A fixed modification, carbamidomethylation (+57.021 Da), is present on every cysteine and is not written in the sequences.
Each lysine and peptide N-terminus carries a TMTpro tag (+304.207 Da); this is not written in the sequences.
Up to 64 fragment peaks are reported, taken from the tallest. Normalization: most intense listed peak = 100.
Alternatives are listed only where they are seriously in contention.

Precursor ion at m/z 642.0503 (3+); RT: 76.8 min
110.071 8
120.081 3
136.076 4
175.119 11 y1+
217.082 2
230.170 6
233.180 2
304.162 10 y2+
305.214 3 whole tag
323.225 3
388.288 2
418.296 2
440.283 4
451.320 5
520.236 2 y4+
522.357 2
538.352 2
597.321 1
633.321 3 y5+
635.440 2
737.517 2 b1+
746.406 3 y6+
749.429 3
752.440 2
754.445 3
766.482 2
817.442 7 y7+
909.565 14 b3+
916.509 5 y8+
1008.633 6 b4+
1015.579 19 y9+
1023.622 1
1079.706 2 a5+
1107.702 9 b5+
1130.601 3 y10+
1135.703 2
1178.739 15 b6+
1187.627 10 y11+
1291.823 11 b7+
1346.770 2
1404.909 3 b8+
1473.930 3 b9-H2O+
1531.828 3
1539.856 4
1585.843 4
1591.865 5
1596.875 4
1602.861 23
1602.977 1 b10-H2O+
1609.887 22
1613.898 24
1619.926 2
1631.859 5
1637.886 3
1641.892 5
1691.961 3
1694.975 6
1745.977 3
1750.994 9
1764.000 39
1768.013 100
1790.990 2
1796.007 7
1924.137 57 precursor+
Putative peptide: KGDVVALLSEER - 0.99
Modifications: only the fixed ones; Molecular formula: C72[13C]14H148N18[15N]4O26; Error: +0.2 ppm; Explained intensity: 37%; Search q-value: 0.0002; From protein: SH3 domain-binding protein 4 (Sh3bp4, Q9JJS5); Position in protein: 677-688

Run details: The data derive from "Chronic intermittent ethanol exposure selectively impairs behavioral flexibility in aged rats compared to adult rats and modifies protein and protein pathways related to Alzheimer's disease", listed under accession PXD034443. Sample: Rattus norvegicus. Sample conditions: material: hippocampus; time: young adult (8 weeks old at start); tmt mix: ethanol gavage and water gavage rats; fraction: 6. Protease used: trypsin. The instrument used was Q Exactive HF.